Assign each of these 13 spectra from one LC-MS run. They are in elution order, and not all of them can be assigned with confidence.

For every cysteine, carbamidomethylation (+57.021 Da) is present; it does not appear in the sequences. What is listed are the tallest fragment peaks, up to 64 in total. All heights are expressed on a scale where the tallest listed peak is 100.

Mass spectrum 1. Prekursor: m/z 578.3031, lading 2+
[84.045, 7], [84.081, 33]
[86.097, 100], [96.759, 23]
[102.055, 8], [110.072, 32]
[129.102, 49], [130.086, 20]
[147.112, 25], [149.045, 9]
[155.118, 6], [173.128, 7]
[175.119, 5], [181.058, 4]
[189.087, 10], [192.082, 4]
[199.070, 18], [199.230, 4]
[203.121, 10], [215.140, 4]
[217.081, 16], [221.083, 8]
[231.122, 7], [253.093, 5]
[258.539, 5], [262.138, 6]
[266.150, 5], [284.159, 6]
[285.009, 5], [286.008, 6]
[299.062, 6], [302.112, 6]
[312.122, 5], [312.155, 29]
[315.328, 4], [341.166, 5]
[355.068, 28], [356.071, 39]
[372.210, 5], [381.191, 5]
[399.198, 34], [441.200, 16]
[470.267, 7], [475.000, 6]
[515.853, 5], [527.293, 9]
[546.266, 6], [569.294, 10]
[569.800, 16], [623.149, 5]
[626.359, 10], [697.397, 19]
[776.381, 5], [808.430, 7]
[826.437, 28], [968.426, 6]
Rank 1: ESIEAVKHDK - secure
Explained intensity: 65%; Bond coverage: 8 of 9; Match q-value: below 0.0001; From protein: Uncharacterized protein (TRIADDRAFT_63838, B3RUY3); Neutral mass: 1154.592 Da
Identified fragments: 84.05 -> E-18 immonium, 84.08 -> K-17 immonium, 86.10 -> L/I immonium, 102.06 -> a1, 110.07 -> H immonium, 129.10 -> y1-18, 130.09 -> y1-17, 147.11 -> y1, 189.09 -> a2, 199.07 -> b2-18, 217.08 -> b2, 253.09 -> int. HD, 262.14 -> y2, 312.16 -> b3-18, 381.19 -> y3-18, 399.20 -> y3, 441.20 -> b4-18, 470.27 -> y8^2, 527.29 -> y4, 569.29 -> precursor-18^2, 626.36 -> y5, 697.40 -> y6, 808.43 -> y7-18, 826.44 -> y7

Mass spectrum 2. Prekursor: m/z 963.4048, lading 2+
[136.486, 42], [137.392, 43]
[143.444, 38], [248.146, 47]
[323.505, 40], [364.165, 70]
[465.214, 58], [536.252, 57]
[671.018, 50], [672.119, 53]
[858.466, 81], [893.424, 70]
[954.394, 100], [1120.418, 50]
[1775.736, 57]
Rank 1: GKCENCFHSAAQATGCK - probable
Explained intensity: 47%; Bond coverage: 5 of 16; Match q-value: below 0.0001; From protein: Peptidase M20 domain-containing protein 2 (TRIADDRAFT_18544, B3RLE4); Neutral mass: 1924.795 Da
Identified fragments: 364.17 -> y3, 465.21 -> y4, 536.25 -> y5, 893.42 -> y9, 954.39 -> precursor-18^2, 1120.42 -> b9

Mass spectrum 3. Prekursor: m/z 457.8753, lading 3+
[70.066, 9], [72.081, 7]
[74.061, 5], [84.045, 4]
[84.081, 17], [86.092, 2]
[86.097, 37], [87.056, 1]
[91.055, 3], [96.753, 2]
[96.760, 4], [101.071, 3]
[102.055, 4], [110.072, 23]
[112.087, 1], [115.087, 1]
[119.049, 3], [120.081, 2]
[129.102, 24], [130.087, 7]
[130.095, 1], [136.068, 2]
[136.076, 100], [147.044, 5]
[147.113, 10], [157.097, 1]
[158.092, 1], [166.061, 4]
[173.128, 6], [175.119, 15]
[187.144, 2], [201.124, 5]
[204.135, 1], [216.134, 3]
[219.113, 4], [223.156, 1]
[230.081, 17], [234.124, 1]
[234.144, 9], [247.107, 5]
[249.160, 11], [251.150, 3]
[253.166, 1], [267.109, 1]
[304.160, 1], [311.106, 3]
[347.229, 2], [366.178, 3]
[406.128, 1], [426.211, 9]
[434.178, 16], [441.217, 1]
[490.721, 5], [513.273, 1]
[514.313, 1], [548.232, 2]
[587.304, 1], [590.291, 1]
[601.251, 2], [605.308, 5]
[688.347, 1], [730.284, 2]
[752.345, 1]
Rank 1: YLDLHECHER - secure
Explained intensity: 55%; Bond coverage: 8 of 9; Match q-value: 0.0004; From protein: Matrin-type domain-containing protein (TRIADDRAFT_25606, B3RXQ8); Neutral mass: 1370.604 Da
Identified fragments: 84.05 -> E-18 immonium, 86.10 -> L/I immonium, 102.06 -> E immonium, 110.07 -> H immonium, 112.09 -> R-17 immonium, 136.08 -> Y immonium, 158.09 -> y1-17, 175.12 -> y1, 223.16 -> int. LH-28, 249.16 -> a2, 251.15 -> int. LH, 267.11 -> int. HE, 304.16 -> y2, 366.18 -> int. DLH, 434.18 -> y6^2, 441.22 -> y3, 490.72 -> y7^2, 548.23 -> y8^2, 601.25 -> y4, 730.28 -> y5

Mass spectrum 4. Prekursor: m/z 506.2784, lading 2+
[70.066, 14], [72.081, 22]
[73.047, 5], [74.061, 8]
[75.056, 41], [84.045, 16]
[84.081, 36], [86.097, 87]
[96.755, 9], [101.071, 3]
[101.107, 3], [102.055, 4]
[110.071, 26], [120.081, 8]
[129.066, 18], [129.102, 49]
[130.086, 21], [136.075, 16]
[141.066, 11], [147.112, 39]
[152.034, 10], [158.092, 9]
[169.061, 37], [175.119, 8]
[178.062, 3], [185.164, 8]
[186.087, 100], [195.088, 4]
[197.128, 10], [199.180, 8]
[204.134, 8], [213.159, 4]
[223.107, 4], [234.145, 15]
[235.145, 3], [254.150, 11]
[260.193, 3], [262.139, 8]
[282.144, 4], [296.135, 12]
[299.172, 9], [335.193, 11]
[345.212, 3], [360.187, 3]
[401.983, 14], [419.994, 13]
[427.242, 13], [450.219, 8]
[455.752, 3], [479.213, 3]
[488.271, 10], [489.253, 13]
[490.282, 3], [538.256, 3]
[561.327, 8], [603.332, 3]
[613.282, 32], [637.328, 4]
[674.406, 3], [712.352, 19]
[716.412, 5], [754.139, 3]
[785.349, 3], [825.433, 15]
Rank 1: TGHLEVIDK - secure
Explained intensity: 41%; Bond coverage: 8 of 8; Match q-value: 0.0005; From protein: 3'(2'),5'-bisphosphate nucleotidase 1 (TRIADDRAFT_59822, B3S6J0); Neutral mass: 1010.542 Da
Identified fragments: 72.08 -> V immonium, 74.06 -> a1, 84.05 -> E-18 immonium, 84.08 -> K-17 immonium, 86.10 -> L/I immonium, 101.11 -> K immonium, 102.06 -> E immonium, 110.07 -> H immonium, 129.10 -> y1-18, 130.09 -> y1-17, 141.07 -> b2-18, 147.11 -> y1, 262.14 -> y2, 296.14 -> b3, 427.24 -> y7^2, 455.75 -> y8^2, 538.26 -> b5, 603.33 -> y5, 637.33 -> b6, 716.41 -> y6
Likely co-fragmented peptide: GQIVYDTSK, charge 2, m/z 505.76; its peaks: 186.09 -> b2, 234.15 -> y2, 299.17 -> b3, 335.19 -> y3, 450.22 -> y4, 613.28 -> y5, 712.35 -> y6, 825.43 -> y7

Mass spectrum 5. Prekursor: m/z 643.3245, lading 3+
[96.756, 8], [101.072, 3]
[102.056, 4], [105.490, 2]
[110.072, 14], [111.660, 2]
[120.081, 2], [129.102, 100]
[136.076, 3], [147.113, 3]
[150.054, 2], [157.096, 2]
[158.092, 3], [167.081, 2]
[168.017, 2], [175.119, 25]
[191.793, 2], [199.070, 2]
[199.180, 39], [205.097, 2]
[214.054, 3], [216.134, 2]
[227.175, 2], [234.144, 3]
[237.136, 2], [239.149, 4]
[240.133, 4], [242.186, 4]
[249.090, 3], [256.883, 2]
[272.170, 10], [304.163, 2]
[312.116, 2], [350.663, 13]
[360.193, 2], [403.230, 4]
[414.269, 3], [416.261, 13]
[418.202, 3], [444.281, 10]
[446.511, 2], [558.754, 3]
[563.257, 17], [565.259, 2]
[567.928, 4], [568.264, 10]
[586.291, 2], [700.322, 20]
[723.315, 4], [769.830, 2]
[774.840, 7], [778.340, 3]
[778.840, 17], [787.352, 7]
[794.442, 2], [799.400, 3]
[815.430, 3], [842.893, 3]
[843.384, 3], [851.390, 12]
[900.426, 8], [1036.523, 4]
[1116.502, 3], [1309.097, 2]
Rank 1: LIKQEAESETVHCVER - secure
Explained intensity: 47%; Bond coverage: 11 of 15; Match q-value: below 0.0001; From protein: Nuclear cap-binding protein subunit 1 (TRIADDRAFT_54475, B3RS52); Neutral mass: 1926.952 Da
Identified fragments: 101.07 -> Q immonium, 102.06 -> E immonium, 110.07 -> H immonium, 158.09 -> y1-17, 175.12 -> y1, 199.18 -> a2, 227.18 -> b2, 237.14 -> int. VH, 242.19 -> int. IK, 304.16 -> y2, 350.66 -> y5^2, 403.23 -> y3, 558.75 -> y9^2, 563.26 -> y4, 700.32 -> y5, 723.32 -> y12^2, 778.34 -> y13-18^2, 778.84 -> y13-17^2, 787.35 -> y13^2, 794.44 -> b7-18, 799.40 -> y6, 842.89 -> y14-17^2, 851.39 -> y14^2, 900.43 -> y7, 1116.50 -> y9

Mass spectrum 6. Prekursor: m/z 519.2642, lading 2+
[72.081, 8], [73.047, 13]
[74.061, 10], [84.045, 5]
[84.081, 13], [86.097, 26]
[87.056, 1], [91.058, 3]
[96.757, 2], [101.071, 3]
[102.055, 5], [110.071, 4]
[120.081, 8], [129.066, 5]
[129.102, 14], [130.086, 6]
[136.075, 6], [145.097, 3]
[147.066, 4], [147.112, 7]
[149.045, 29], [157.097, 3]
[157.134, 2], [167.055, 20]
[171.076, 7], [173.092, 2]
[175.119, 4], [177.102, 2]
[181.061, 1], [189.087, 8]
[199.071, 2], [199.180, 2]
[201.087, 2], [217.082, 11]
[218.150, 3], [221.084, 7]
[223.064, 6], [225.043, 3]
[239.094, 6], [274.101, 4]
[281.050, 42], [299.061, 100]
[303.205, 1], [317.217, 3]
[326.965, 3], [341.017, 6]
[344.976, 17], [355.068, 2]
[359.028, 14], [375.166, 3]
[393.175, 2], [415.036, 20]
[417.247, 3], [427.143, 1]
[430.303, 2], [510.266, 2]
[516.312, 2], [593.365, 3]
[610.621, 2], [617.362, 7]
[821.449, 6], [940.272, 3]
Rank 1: TDGFTVNGVK - probable
Explained intensity: 22%; Bond coverage: 7 of 9; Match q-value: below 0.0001; From protein: Profilin (TRIADDRAFT_51402, B3RIX2); Neutral mass: 1036.514 Da
Identified fragments: 72.08 -> V immonium, 74.06 -> a1, 84.08 -> K-17 immonium, 87.06 -> N immonium, 120.08 -> F immonium, 129.10 -> y1-18, 130.09 -> y1-17, 147.11 -> y1, 189.09 -> a2, 199.07 -> b2-18, 217.08 -> b2, 274.10 -> b3, 303.21 -> y3, 417.25 -> y4, 510.27 -> precursor-18^2, 516.31 -> y5, 617.36 -> y6, 821.45 -> y8

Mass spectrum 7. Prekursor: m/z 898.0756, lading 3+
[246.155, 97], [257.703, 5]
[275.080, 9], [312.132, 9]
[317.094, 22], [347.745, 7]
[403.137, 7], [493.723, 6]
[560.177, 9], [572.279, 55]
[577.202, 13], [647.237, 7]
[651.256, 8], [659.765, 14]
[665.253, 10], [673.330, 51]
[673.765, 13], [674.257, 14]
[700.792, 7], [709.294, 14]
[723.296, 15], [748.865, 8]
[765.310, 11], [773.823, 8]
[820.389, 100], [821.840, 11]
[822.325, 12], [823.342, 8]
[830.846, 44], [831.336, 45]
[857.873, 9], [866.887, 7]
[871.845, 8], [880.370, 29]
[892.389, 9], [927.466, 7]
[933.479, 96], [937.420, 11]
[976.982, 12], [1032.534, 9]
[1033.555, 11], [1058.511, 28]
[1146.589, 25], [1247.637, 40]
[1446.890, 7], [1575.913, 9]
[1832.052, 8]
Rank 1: SSCNQYTGHSSHVTNVLFTPNDAR - probable
Explained intensity: 77%; Bond coverage: 11 of 23; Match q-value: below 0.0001; From protein: Uncharacterized protein (TRIADDRAFT_63428, B3SAR2); Neutral mass: 2691.205 Da
Identified fragments: 246.16 -> y2, 275.08 -> int. CN, 312.13 -> int. HSS, 317.09 -> b3-18, 403.14 -> int. CNQ, 560.18 -> b5-17, 572.28 -> y5, 577.20 -> b5, 665.25 -> b12-17^2, 673.33 -> y6, 673.77 -> b12^2, 723.30 -> b13^2, 765.31 -> b14-17^2, 773.82 -> b14^2, 820.39 -> y7, 821.84 -> b15-18^2, 822.33 -> b15-17^2, 830.85 -> b15^2, 880.37 -> b16^2, 892.39 -> precursor-17^3, 933.48 -> y8, 976.98 -> y18^2, 1032.53 -> y9, 1058.51 -> y19^2, 1146.59 -> y10, 1247.64 -> y11

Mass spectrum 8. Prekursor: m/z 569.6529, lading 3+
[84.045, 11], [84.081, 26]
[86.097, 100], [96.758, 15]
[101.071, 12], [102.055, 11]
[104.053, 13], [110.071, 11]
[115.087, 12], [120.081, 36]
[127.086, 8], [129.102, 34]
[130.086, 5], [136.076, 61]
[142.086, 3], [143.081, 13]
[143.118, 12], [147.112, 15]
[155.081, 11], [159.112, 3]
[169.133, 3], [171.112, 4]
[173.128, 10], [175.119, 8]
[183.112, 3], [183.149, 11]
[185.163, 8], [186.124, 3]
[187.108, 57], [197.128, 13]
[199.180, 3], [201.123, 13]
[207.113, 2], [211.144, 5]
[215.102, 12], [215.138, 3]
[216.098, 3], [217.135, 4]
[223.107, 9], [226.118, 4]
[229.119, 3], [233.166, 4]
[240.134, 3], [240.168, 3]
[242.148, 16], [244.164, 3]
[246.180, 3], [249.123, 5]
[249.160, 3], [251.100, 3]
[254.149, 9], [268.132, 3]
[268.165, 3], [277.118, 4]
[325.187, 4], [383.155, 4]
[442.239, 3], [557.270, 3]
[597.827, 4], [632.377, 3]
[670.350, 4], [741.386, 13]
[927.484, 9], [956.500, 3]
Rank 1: AAVATVGPISVAIDASHK - secure
Explained intensity: 40%; Bond coverage: 9 of 17; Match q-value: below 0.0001; From protein: Cathepsin L (TRIADDRAFT_35658, B3RS81); Neutral mass: 1705.937 Da
Identified fragments: 84.08 -> K-17 immonium, 86.10 -> L/I immonium, 110.07 -> H immonium, 115.09 -> a2, 129.10 -> y1-18, 130.09 -> y1-17, 143.08 -> b2, 147.11 -> y1, 242.15 -> b3, 254.15 -> int. VGP, 268.17 -> int. GPI, 442.24 -> y4, 557.27 -> y5, 597.83 -> y12^2, 670.35 -> y6, 741.39 -> y7, 927.48 -> y9

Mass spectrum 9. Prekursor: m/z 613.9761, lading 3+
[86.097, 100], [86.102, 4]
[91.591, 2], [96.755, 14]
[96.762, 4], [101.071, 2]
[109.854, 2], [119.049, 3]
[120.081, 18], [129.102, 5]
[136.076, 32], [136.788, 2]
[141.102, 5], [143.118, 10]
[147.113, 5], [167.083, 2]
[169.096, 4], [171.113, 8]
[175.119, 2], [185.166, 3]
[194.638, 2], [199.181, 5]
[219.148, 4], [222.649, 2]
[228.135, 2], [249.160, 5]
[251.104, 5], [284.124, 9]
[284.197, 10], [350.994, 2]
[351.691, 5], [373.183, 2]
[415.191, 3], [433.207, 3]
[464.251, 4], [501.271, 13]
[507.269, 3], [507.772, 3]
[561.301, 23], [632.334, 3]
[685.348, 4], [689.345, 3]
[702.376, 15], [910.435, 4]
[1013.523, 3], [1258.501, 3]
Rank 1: GLILYSDPADYAPPGYK - probable
Explained intensity: 62%; Bond coverage: 7 of 16; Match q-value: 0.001; From protein: glutamate carboxypeptidase II (TRIADDRAFT_64334, B3SAI0); Neutral mass: 1838.906 Da
Identified fragments: 86.10 -> L/I immonium, 129.10 -> y1-18, 136.08 -> Y immonium, 141.10 -> int. PA-28, 143.12 -> a2, 147.11 -> y1, 169.10 -> int. PA, 171.11 -> b2, 251.10 -> int. YS, 284.12 -> int. DPA, 284.20 -> b3, 464.25 -> y4, 561.30 -> y5, 632.33 -> y6, 910.44 -> y8

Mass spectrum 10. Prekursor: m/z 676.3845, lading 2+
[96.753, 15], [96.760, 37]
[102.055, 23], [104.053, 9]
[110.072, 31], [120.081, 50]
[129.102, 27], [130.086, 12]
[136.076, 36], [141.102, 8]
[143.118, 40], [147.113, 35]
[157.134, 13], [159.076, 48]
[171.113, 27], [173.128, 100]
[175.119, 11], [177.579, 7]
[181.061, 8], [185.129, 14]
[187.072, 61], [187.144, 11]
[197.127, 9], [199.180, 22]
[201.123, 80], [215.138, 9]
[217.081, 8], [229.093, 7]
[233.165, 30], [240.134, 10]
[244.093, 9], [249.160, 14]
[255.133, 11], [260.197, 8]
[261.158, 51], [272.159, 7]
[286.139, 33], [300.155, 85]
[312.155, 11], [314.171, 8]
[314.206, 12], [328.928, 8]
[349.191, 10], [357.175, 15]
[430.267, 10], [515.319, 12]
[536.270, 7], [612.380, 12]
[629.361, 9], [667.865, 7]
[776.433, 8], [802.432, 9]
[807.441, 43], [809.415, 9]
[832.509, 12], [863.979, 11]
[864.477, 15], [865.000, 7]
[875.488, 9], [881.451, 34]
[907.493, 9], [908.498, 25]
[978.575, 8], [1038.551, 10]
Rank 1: SLIYVFNPLTGK - secure
Explained intensity: 31%; Bond coverage: 7 of 11; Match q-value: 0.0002; From protein: ER membrane protein complex subunit 1 (TRIADDRAFT_37902, B3S0A1); Neutral mass: 1350.754 Da
Identified fragments: 120.08 -> F immonium, 129.10 -> y1-18, 130.09 -> y1-17, 136.08 -> Y immonium, 147.11 -> y1, 173.13 -> a2, 201.12 -> b2, 272.16 -> int. LTG, 314.21 -> b3, 515.32 -> y5, 629.36 -> y6, 667.87 -> precursor-17^2, 776.43 -> y7, 875.49 -> y8, 1038.55 -> y9

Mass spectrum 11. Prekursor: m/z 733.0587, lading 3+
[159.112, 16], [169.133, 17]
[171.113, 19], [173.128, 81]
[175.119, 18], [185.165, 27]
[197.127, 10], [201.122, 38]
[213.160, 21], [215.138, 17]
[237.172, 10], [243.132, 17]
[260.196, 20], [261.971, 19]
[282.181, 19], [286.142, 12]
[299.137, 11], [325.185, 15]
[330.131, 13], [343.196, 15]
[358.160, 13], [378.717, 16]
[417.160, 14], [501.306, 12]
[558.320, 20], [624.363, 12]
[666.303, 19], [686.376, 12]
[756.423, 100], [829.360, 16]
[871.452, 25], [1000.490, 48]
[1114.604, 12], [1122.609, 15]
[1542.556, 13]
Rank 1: IVSVGVSVDDLLEDPTGPSGLK - probable
Explained intensity: 60%; Bond coverage: 8 of 21; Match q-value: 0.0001; From protein: Alanine--tRNA ligase (TRIADDRAFT_23916, B3RVT0); Neutral mass: 2196.154 Da
Identified fragments: 159.11 -> y3^2, 171.11 -> int. GL, 185.17 -> a2, 213.16 -> b2, 215.14 -> int. LE-28, 243.13 -> int. LE, 260.20 -> y2, 282.18 -> b3-18, 299.14 -> int. GPSG, 330.13 -> int. VDD, 343.20 -> int. VSVG, 358.16 -> int. LED, 378.72 -> y8^2, 417.16 -> int. SVDD, 501.31 -> y5, 558.32 -> y6, 624.36 -> b7-18, 756.42 -> y8, 871.45 -> y9, 1000.49 -> y10

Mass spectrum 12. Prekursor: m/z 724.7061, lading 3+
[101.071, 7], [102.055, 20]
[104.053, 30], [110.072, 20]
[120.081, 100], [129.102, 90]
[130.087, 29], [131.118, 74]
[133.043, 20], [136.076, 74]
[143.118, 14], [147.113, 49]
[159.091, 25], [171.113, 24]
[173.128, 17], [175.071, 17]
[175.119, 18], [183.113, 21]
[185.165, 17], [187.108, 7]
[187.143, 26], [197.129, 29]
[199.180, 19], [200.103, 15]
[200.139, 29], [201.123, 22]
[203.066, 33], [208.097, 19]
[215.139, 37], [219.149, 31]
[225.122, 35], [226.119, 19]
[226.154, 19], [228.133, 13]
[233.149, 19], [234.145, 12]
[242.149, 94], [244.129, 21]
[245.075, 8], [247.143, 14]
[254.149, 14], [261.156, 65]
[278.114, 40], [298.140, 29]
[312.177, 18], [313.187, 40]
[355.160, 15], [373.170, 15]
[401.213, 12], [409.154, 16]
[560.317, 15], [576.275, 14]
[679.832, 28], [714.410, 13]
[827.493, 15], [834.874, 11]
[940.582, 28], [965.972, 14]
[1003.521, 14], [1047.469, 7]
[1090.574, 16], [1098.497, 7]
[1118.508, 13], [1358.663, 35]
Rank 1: LQAVLSAMPKEEAEDWLNK - probable
Explained intensity: 36%; Bond coverage: 6 of 18; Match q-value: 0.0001; From protein: Hsp90 chaperone protein kinase-targeting subunit (TRIADDRAFT_32935, B3SC16); Neutral mass: 2171.096 Da
Identified fragments: 101.07 -> Q immonium, 102.06 -> E immonium, 104.05 -> M immonium, 129.10 -> y1-18, 130.09 -> y1-17, 147.11 -> y1, 159.09 -> W immonium, 225.12 -> b2-17, 242.15 -> b2, 244.13 -> y2-17, 261.16 -> y2, 313.19 -> b3, 560.32 -> y4, 679.83 -> y11^2, 965.97 -> y17^2, 1358.66 -> y11

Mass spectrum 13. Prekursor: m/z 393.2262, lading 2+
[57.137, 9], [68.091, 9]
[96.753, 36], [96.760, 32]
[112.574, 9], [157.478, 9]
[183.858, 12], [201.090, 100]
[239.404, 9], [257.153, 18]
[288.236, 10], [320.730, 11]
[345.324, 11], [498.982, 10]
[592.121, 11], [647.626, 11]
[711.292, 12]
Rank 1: AEPIIDK - uncertain
Neutral mass: 784.438 Da
Identified fragments: 201.09 -> b2

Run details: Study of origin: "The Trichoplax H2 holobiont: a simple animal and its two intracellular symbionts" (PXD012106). The specimen is from Trichoplax sp. H2. Proteins were digested with trypsin. The spectra come from Q Exactive, and fragmentation was by HCD.